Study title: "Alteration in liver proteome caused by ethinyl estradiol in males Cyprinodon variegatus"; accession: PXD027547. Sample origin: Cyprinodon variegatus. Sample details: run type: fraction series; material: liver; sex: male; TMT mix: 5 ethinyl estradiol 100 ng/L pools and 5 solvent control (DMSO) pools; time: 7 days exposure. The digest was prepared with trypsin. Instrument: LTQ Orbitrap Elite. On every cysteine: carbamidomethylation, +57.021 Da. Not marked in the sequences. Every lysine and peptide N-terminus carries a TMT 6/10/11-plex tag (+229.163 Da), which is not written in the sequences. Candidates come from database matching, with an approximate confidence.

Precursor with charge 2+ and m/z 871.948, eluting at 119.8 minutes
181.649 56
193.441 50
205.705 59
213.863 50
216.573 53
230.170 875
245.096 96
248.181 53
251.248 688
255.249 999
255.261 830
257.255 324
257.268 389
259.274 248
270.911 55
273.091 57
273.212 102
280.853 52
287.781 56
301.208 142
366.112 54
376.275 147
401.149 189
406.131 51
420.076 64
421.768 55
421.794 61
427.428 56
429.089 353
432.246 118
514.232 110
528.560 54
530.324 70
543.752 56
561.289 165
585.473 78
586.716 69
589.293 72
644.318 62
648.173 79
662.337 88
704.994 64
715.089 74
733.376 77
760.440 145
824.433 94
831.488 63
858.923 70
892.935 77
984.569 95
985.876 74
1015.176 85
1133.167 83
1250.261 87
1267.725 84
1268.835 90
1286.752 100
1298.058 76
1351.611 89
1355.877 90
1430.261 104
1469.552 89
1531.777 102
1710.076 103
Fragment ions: [(376.275, "y1 +K"), (824.433, "y5"), (301.208, "b1 +A"), (432.246, "b2 +M"), (561.289, "b3 +E"), (662.337, "b4 +T"), (733.376, "b5 +A"), (644.318, "b4-H2O"), (273.212, "a1"), (230.170, "cleaved tag")]
Proposed sequence: AMETAWSTMEK
Match confidence: 90%
Matched intensity: 20%
Bonds covered: 7 of 10
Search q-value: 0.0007